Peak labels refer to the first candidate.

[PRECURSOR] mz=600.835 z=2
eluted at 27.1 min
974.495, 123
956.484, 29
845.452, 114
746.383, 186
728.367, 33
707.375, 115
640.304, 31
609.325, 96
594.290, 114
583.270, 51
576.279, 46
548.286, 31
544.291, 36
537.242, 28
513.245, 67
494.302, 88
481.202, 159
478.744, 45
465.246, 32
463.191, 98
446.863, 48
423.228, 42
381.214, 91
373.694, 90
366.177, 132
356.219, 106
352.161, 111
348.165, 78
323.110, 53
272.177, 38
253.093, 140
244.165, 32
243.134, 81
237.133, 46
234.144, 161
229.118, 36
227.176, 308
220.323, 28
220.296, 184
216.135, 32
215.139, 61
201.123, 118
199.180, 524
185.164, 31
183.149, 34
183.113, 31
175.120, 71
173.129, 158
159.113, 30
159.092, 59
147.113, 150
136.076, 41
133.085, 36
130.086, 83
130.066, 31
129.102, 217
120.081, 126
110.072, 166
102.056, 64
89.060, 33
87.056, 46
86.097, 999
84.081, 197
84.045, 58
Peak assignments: 84.045 imm. E-H2O, 84.081 imm. K-NH3, 86.097 imm. L/I, 102.056 imm. E, 110.072 imm. H, 120.081 imm. F, 129.102 y(1)-H2O, 130.086 y(1)-NH3, 147.113 y(1), 199.180 a(2), 201.123 internal EV-CO, 215.139 internal LE-CO, 216.135 y(2)-H2O, 227.176 b(2), 229.118 internal EV, 234.144 y(2), 237.133 internal VH, 243.134 internal LE, 253.093 internal HD, 348.165 internal EVH-H2O, 352.161 internal VHD, 356.219 b(3), 366.177 internal EVH, 373.694 y(6) 2+, 381.214 y(3), 423.228 y(7) 2+, 465.246 internal VHDI, 478.744 y(8)-H2O 2+, 481.202 internal EVHD, 494.302 y(4), 513.245 internal HDIF, 544.291 y(9) 2+, 609.325 y(5), 707.375 b(6), 728.367 y(6)-H2O, 746.383 y(6), 845.452 y(7), 956.484 y(8)-H2O, 974.495 y(8)
Likeliest peptide: LLEVHDIFSK
Estimated probability: 99%
Bond coverage: 9 of 9 | Neutral mass: 1199.655 Da | Stretches of unproven order: none

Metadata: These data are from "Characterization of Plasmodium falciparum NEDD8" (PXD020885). Sampled organism(s): Saccharomyces cerevisiae. Protein cleavage by trypsin. Instrument: Q Exactive HF (fragmentation by HCD).